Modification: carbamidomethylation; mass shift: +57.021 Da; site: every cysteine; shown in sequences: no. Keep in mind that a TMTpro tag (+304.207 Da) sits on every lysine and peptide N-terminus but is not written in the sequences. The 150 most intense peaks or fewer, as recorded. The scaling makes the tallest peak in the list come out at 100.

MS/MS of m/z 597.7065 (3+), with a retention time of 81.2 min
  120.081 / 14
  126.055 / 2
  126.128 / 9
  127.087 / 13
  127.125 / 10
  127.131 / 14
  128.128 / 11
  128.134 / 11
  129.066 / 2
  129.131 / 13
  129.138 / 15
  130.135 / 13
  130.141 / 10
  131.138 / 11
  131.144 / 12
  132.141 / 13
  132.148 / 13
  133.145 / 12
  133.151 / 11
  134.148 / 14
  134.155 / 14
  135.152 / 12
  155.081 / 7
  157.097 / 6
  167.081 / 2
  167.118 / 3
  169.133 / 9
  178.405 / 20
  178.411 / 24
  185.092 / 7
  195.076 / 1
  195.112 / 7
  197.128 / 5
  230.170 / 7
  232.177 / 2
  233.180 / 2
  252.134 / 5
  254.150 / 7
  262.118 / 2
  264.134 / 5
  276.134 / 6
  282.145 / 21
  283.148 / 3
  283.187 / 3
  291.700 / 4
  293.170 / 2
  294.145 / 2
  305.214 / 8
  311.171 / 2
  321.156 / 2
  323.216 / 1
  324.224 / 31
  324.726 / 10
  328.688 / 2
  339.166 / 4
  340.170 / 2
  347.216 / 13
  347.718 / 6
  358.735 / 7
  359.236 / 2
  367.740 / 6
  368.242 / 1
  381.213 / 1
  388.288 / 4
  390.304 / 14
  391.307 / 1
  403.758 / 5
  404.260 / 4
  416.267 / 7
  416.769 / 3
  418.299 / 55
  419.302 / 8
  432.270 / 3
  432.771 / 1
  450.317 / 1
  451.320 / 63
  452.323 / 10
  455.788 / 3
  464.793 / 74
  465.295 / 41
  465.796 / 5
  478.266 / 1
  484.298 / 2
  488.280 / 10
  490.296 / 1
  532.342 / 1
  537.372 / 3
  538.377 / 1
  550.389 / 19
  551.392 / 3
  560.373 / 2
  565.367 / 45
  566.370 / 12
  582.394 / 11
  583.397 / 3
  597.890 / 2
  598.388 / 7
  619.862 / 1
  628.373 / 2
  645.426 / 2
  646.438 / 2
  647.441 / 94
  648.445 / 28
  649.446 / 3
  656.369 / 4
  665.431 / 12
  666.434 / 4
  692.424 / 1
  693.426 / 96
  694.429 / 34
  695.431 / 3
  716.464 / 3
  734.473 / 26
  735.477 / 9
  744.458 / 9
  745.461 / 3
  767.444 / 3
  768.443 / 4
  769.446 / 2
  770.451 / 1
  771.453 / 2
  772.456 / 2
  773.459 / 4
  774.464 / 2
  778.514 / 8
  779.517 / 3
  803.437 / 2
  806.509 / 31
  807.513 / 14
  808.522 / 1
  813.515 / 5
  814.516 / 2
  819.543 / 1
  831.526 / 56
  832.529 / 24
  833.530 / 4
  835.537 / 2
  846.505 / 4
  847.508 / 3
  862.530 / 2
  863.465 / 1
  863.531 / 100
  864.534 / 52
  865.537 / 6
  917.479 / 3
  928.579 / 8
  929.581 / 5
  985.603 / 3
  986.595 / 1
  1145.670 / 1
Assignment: LFQLGPPSPVK
Certainty: very high
Modifications: only the fixed ones
Calculated mass: 1790.0951 Da
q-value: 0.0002
Order taken from the database: none
Assigned peaks: 120.081 immonium F, 126.128 reporter, 127.087 internal-GP-CO, 127.125 reporter, 127.131 reporter, 128.128 reporter, 128.134 reporter, 129.131 reporter, 129.138 reporter, 130.135 reporter, 130.141 reporter, 131.138 reporter, 131.144 reporter, 132.141 reporter, 132.148 reporter, 133.145 reporter, 133.151 reporter, 134.148 reporter, 134.155 reporter, 135.152 reporter, 155.081 internal-GP, 157.097 internal-PS-CO, 167.081 internal-PS-H2O, 167.118 internal-PP-CO, 169.133 internal-PV-CO, 185.092 internal-PS, 195.112 internal-PP, 197.128 internal-PV, 252.134 internal-GPP, 264.134 internal-PPS-H2O, 276.134 internal-FQ, 282.145 internal-PPS, 283.148 internal-PPS isotope, 305.214 cleaved tag, 324.224 y(3)^2+, 324.726 y(3)^2+ isotope, 339.166 internal-GPPS, 340.170 internal-GPPS isotope, 358.735 y(4)-H2O^2+, 359.236 y(4)-H2O^2+ isotope, 367.740 y(4)^2+, 368.242 y(4)^2+ isotope, 381.213 internal-PSPV, 390.304 a(1), 391.307 a(1) isotope, 416.267 y(5)^2+, 416.769 y(5)^2+ isotope, 418.299 b(1), 419.302 b(1) isotope, 451.320 y(1), 452.323 y(1) isotope, 455.788 y(6)-H2O^2+, 464.793 y(6)^2+, 465.295 y(6)^2+ isotope, 465.796 y(6)^2+ 2nd isotope, 478.266 internal-PPSPV, 484.298 y(7)-H2O^2+, 537.372 a(2), 538.377 a(2) isotope, 550.389 y(2), 551.392 y(2) isotope, 565.367 b(2), 566.370 b(2) isotope, 647.441 y(3), 648.445 y(3) isotope, 649.446 y(3) 2nd isotope, 665.431 a(3), 666.434 a(3) isotope, 693.426 b(3), 694.429 b(3) isotope, 695.431 b(3) 2nd isotope, 716.464 y(4)-H2O, 734.473 y(4), 735.477 y(4) isotope, 778.514 a(4), 779.517 a(4) isotope, 806.509 b(4), 807.513 b(4) isotope, 808.522 b(4) 2nd isotope, 813.515 y(5)-H2O, 814.516 y(5)-H2O isotope, 831.526 y(5), 832.529 y(5) isotope, 833.530 y(5) 2nd isotope, 835.537 a(5), 846.505 b(5)-NH3, 847.508 b(5)-NH3 isotope, 863.531 b(5), 864.534 b(5) isotope, 865.537 b(5) 2nd isotope, 928.579 y(6), 929.581 y(6) isotope, 985.603 y(7)

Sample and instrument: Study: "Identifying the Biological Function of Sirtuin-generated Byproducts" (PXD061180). Organism(s): Homo sapiens. Experimental condition: strain: HCT116; material: cell lysate; extract: soluble fraction after 48-58 °C heat gradient; multiplexed treatments: water control, O-acetyl-ADP-ribose, ADP-ribose, nicotinamide, NAD, AMP (1 mM each). Proteins were digested with trypsin. For these measurements the instrument was Orbitrap Fusion Lumos and fragmentation was done by HCD.